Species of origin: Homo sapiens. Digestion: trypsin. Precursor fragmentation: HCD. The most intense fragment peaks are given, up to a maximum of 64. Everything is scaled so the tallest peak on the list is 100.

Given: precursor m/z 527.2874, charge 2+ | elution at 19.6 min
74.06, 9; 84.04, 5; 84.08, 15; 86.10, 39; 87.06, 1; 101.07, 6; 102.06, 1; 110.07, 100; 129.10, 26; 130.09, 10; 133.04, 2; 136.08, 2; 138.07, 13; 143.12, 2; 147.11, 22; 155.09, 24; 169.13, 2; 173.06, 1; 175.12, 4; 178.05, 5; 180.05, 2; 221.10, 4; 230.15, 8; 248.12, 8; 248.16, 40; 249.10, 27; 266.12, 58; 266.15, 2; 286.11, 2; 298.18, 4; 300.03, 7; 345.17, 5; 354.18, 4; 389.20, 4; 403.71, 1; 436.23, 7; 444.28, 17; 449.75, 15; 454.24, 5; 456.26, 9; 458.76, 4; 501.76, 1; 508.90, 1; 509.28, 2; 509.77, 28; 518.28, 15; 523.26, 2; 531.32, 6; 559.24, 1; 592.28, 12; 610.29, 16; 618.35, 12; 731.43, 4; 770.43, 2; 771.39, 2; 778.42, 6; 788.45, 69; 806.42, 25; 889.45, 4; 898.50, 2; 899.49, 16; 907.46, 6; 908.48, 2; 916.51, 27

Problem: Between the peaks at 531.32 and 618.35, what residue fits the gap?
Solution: The residue mass of serine (S) is 87.03, which matches the gap of 87.03.

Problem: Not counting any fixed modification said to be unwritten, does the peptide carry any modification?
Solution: Negative.

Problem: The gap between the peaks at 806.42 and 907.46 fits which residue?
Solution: They sit 101.04 apart, and that matches threonine (T) (residue mass 101.05).

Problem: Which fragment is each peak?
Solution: 147.11 -> y1 +K | 248.16 -> y2 +T | 444.28 -> y4 +PV | 531.32 -> y5 +S | 618.35 -> y6 +S | 731.43 -> y7 +L | 788.45 -> y8 +G | 916.51 -> y9 +Q | 458.76 -> y9(2+) | 266.12 -> b2 +HQ | 436.23 -> b4 +GL | 523.26 -> b5 +S | 610.29 -> b6 +S | 354.18 -> b7(2+) +P | 806.42 -> b8 +V | 403.71 -> b8(2+) | 907.46 -> b9 +T | 454.24 -> b9(2+) | 129.10 -> y1-H2O | 130.09 -> y1-NH3 | 230.15 -> y2-H2O | 770.43 -> y8-H2O | 898.50 -> y9-H2O | 899.49 -> y9-NH3 | 449.75 -> y9-H2O(2+) | 248.12 -> b2-H2O | 249.10 -> b2-NH3 | 592.28 -> b6-H2O | 345.17 -> b7-H2O(2+) | 889.45 -> b9-H2O | 778.42 -> a8 | 518.28 -> precursor-H2O(2+) | 298.18 -> int PVT | 74.06 -> imm. T | 84.04 -> imm. Q-NH3 | 84.08 -> imm. K-NH3 | 86.10 -> imm. L/I | 101.07 -> imm. Q | 110.07 -> imm. H

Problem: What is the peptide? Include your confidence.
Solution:
  HQGLSSPVTK	99%

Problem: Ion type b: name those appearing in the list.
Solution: b2, b4, b5, b6, b7, b8 and b9.

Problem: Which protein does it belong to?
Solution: Immunoglobulin kappa constant (IGKC, P01834), residues 91 to 100 (other genes whose proteins hold it: 1).